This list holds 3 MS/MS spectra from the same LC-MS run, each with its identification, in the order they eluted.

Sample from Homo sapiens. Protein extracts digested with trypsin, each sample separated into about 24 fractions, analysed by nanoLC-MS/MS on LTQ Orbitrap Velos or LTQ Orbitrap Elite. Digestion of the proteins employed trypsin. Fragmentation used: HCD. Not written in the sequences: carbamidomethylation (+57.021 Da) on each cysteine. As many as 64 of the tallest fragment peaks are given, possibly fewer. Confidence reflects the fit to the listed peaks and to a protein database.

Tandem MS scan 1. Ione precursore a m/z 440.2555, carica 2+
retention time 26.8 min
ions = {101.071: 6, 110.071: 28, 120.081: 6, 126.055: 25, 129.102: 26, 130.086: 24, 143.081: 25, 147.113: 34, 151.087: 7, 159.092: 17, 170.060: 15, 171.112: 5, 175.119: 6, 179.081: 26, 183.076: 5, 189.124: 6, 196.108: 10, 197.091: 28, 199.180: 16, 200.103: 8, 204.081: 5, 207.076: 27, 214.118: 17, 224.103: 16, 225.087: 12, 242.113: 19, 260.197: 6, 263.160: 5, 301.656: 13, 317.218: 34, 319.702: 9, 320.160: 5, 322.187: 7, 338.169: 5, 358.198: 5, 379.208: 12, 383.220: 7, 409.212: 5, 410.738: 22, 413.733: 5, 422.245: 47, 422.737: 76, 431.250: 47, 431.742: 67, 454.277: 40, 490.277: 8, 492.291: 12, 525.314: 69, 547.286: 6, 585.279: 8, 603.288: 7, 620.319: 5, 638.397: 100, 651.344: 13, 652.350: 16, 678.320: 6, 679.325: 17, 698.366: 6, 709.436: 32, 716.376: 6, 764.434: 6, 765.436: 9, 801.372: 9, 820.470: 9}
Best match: [Acetyl]-QALAHGLK
Match confidence: 0.99
Theoretical neutral mass: 878.4974 Da | Precursor error: -1.1 ppm | Precursor neutral mass: 878.496 Da | Stretches of unproven order: none
Fragment annotation: 147.113 [y1 +K]; 260.197 [y2 +L]; 317.218 [y3 +G]; 454.277 [y4 +H]; 525.314 [y5 +A]; 263.160 [y5++]; 638.397 [y6 +L]; 319.702 [y6++]; 709.436 [y7 +A]; 242.113 [b2 +[Acetyl]-QA]; 620.319 [b6]; 129.102 [y1-H2O]; 130.086 [y1-NH3]; 224.103 [b2-H2O]; 225.087 [b2-NH3]; 338.169 [b3-NH3]; 409.212 [b4-NH3]; 603.288 [b6-NH3]; 301.656 [b6-H2O++]; 716.376 [b7-NH3]; 358.198 [b7-H2O++]; 143.081 [a1]; 214.118 [a2]; 431.250 [prec-H2O++]; 431.742 [prec-NH3++]; 171.112 [int. GL]; 322.187 [int. LAH]; 379.208 [int. LAHG]; 101.071 [imm. Q]; 110.071 [imm. H]

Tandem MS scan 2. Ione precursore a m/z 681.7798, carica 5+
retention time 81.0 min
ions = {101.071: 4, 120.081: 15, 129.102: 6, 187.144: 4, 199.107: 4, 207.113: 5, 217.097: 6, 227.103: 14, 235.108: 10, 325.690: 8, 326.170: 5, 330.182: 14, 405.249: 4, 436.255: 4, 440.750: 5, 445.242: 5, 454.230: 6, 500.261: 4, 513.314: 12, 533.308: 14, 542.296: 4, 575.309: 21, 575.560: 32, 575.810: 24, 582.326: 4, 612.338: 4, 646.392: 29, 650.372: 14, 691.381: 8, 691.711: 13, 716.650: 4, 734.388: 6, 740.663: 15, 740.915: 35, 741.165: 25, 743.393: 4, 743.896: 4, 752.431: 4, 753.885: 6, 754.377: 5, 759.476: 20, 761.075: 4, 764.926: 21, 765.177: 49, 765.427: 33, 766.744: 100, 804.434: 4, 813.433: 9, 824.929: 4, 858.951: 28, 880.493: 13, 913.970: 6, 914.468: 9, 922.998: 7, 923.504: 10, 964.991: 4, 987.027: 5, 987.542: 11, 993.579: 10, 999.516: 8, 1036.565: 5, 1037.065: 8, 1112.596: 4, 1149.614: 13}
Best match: FSLPPPLQLIPEVQKPLHEQLWYHGAIPR with an M+1 precursor
Match confidence: 0.90
Theoretical neutral mass: 3402.8605 Da | Precursor neutral mass: 3403.863 Da (M+1 peak) | Stretches of unproven order: F1-S2, L3-P4, P6-L7, P16-L17, H18-Q20, G25-R29
Fragment annotation: 513.314 [y5]; 650.372 [y6 +H]; 325.690 [y6++]; 813.433 [y7 +Y]; 999.516 [y8 +W]; 500.261 [y8++]; 1112.596 [y9 +L]; 753.885 [y12++ +HEQ]; 858.951 [y14++ +PL]; 922.998 [y15++ +K]; 987.027 [y16++ +Q]; 1036.565 [y17++ +V]; 691.381 [y17+++]; 734.388 [y18+++ +E]; 1149.614 [y19++ +P]; 766.744 [y19+++]; 804.434 [y20+++ +I]; 235.108 [b2 +FS]; 445.242 [b4 +LP]; 542.296 [b5 +P]; 752.431 [b7 +PL]; 880.493 [b8 +Q]; 993.579 [b9 +L]; 217.097 [b2-H2O]; 330.182 [b3-H2O]; 207.113 [a2]; 199.107 [int. PE-CO]; 227.103 [int. PE]; 326.170 [int. PEV]; 405.249 [int. LPPP]; 436.255 [int. PPLQ]; 454.230 [int. PEVQ]; 533.308 [int. PPPLQ]; 582.326 [int. PEVQK]; 646.392 [int. PPPLQL]; 101.071 [imm. Q]; 120.081 [imm. F]; 691.711 [y17+++ isotope]; 923.504 [y15++ isotope]; 1037.065 [y17++ isotope]

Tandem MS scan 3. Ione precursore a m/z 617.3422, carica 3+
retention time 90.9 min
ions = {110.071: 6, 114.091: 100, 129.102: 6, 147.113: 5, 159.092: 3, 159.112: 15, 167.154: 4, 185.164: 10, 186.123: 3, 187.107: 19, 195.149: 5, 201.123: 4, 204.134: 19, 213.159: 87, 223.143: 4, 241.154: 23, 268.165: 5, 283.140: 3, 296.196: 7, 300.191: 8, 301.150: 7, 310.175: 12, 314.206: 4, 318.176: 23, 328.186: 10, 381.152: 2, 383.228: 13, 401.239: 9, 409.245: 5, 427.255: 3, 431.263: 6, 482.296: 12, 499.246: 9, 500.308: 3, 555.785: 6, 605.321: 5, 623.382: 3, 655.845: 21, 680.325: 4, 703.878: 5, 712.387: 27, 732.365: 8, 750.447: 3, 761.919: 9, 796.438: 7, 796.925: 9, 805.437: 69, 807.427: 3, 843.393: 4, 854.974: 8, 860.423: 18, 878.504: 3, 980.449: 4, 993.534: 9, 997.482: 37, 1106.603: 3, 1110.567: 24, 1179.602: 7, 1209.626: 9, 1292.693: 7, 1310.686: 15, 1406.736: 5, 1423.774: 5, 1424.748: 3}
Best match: [Acetyl]-VVSVLTVLHQDWLNGK
Match confidence: 0.99
Theoretical neutral mass: 1849.0098 Da | Precursor error: -2.7 ppm | Precursor neutral mass: 1849.005 Da | Stretches of unproven order: D11-W12
Fragment annotation: 147.113 [y1 +K]; 204.134 [y2 +G]; 318.176 [y3 +N]; 431.263 [y4 +L]; 732.365 [y6 +DW]; 860.423 [y7 +Q]; 997.482 [y8 +H]; 499.246 [y8++]; 1110.567 [y9 +L]; 555.785 [y9++]; 1209.626 [y10 +V]; 605.321 [y10++]; 1310.686 [y11 +T]; 655.845 [y11++]; 1423.774 [y12 +L]; 712.387 [y12++]; 761.919 [y13++ +V]; 805.437 [y14++ +S]; 854.974 [y15++ +V]; 241.154 [b2 +[Acetyl]-VV]; 328.186 [b3 +S]; 427.255 [b4 +V]; 129.102 [y1-H2O]; 186.123 [y2-H2O]; 187.107 [y2-NH3]; 301.150 [y3-NH3]; 843.393 [y7-NH3]; 980.449 [y8-NH3]; 1406.736 [y12-NH3]; 703.878 [y12-NH3++]; 796.438 [y14-H2O++]; 796.925 [y14-NH3++]; 223.143 [b2-H2O]; 310.175 [b3-H2O]; 409.245 [b4-H2O]; 114.091 [a1]; 213.159 [a2]; 300.191 [a3]; 201.123 [int. TV]; 296.196 [int. VLT-H2O]; 314.206 [int. VLT]; 381.152 [int. HQD]; 401.239 [int. SVLT]; 110.071 [imm. H]; 159.092 [imm. W]